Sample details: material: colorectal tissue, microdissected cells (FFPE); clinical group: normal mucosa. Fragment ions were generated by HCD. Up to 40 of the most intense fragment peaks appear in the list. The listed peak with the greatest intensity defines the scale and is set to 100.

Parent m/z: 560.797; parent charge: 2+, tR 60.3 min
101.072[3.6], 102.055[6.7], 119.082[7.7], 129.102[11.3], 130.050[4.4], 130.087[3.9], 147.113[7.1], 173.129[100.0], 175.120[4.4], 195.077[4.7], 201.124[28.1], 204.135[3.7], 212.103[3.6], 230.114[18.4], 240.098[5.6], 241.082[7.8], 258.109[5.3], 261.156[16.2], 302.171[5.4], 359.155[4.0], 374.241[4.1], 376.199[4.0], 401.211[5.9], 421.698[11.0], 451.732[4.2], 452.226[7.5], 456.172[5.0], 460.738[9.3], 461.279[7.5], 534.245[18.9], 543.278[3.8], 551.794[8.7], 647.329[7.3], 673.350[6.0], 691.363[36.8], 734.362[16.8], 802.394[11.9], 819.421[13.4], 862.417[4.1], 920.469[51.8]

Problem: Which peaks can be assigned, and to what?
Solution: 173.129 a2, 920.469 y9, 691.363 y7, 201.124 b2, 230.114 int(TQ), 261.156 y3, 819.421 y8, 802.394 y8-NH3, 129.102 y1-H2O, 460.738 y9 2+, 551.794 precursor-H2O 2+, 452.226 y9-NH3 2+, 147.113 y1, 102.055 imm. E, 673.350 y7-H2O, 401.211 y8-H2O 2+, 240.098 int(QE-H2O), 302.171 b3, 258.109 int(QE), 451.732 y9-H2O 2+, 374.241 y4, 359.155 int(TQE), 130.087 y1-NH3, 204.135 y2, 212.103 int(TQ-H2O), 101.072 imm. Q

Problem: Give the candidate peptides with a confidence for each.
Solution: SITQETSLGGK (0.99)

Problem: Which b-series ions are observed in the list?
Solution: b2 and b3.

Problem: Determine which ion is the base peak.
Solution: The ion at m/z 173.129 is a2, corresponding to the first 2 residues (SI), charge 1+, minus CO.

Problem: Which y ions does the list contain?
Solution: y1, y2, y3, y4, y7, y8 and y9.